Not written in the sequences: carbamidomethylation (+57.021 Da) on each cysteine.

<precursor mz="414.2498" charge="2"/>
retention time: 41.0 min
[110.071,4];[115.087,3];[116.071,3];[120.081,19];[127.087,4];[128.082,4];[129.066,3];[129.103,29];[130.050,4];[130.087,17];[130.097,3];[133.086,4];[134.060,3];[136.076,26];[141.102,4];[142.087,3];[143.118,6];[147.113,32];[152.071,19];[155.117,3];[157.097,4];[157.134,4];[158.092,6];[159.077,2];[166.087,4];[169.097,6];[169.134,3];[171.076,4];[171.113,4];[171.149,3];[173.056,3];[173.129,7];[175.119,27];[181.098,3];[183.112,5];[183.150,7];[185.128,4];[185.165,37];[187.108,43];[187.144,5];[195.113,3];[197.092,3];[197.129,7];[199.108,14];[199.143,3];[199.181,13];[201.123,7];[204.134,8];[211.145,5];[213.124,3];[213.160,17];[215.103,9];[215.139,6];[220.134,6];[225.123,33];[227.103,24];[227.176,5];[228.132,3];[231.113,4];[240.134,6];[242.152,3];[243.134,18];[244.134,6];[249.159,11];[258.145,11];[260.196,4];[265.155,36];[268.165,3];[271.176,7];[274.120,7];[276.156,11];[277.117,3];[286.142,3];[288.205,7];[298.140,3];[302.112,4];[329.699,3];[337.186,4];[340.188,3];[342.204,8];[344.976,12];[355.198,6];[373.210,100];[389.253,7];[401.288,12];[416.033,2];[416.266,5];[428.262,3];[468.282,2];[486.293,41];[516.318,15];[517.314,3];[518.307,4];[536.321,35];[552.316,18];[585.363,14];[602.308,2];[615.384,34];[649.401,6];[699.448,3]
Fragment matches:
y(1)-H2O	129.103
b(1)	130.050
y(1)-NH3	130.087
y(1)	147.113
a(2)	215.139
b(2)-H2O	225.123
b(2)	243.134
y(2)-H2O	258.145
y(2)	276.156
internal IPE	340.188
b(3)	342.204
y(3)-H2O	355.198
y(3)	373.210
y(4)-H2O	468.282
y(4)	486.293
y(5)	585.363
Suggested sequence: (+42.01)-SLVIPEK (high)
Formula: C38H66N8O12
Calculated mass: 826.4800 Da
Error: +6.1 ppm
Matched intensity: 33%
Backbone bonds with an ion: 6 of 6
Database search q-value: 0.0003
Precursor neutral mass: 826.485 Da

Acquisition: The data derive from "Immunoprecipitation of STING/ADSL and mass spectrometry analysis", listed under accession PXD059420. Sample: Homo sapiens. Conditions of this sample: strain: BT-549; material: cells; genotype: Flag-STING expression; treatment: anti-Flag immunoprecipitation. enzyme=trypsin. Spectra from LTQ Orbitrap Elite, fragmentation method HCD.